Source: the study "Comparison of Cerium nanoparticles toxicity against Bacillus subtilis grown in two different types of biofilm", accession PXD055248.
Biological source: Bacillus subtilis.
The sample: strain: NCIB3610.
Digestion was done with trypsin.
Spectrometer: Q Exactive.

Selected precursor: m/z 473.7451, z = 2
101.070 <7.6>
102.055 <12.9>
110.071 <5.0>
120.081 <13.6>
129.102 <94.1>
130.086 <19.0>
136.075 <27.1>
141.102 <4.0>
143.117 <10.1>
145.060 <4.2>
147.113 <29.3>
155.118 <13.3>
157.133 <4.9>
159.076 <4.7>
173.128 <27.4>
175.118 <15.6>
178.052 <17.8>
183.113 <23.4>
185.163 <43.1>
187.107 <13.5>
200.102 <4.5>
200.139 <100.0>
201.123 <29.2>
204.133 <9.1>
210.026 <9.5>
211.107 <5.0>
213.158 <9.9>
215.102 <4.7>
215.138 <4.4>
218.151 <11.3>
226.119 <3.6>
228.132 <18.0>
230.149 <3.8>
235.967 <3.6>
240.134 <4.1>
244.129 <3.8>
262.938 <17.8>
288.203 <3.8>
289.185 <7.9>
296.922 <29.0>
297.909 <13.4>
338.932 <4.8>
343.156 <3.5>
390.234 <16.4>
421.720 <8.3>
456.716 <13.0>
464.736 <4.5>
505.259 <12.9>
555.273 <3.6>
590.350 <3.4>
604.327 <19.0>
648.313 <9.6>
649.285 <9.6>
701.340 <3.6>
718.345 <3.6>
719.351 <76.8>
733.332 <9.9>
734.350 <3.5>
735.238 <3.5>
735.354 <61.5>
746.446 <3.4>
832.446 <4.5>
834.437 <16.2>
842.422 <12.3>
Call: NLDIQSEK (confidence 90%)
Mods: none
Elemental formula: C39H67N11O16
Theoretical neutral mass: 945.4767 Da
Precursor error: -1.1 ppm
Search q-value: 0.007
Source protein: 4-hydroxy-3-methylbut-2-enyl diphosphate reductase (ispH, P54473)
Location: 156-163
Peak assignments: y1 (147.113) | y5 (604.327) | y6 (719.351) | y7 (832.446) | b2 (228.132) | b3 (343.156) | y1-H2O (129.102) | y1-NH3 (130.086) | y6-H2O (701.340) | b2-NH3 (211.107) | a2 (200.139) | prec-H2O 2+ (464.736) | imm Q (101.070) | imm E (102.055)